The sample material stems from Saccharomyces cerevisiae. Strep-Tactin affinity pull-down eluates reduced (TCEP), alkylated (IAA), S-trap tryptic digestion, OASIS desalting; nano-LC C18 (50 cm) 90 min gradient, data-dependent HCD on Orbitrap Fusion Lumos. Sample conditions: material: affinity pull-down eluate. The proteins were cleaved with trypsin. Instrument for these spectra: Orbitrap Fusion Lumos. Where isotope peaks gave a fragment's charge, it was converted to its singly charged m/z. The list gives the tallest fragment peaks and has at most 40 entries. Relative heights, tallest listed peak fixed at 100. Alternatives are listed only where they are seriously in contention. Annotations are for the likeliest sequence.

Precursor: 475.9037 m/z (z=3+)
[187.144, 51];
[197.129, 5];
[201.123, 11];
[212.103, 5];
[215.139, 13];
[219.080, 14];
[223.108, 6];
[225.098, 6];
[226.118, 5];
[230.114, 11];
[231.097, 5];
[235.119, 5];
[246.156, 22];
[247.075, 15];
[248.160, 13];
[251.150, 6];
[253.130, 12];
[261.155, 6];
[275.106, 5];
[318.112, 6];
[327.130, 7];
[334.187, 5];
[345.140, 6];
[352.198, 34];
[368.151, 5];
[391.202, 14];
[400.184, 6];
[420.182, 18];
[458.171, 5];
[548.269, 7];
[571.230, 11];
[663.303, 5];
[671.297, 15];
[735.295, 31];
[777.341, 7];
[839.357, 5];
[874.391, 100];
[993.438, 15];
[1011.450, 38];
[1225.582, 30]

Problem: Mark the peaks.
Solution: 248.160 y(2) +TK, 548.269 y(5) +GNE, 663.303 y(6) +D, 777.341 y(7) +N, 874.391 y(8) +P, 1011.450 y(9) +H, 1225.582 y(11) +TI, 201.123 b(2) +SI, 993.438 y(9)-H2O, 327.130 internal PND, 334.187 internal TIH-H2O, 345.140 internal NET, 352.198 internal TIH

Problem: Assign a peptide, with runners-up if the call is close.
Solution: SITIHPNDGNETK
Confidence in the match: 99%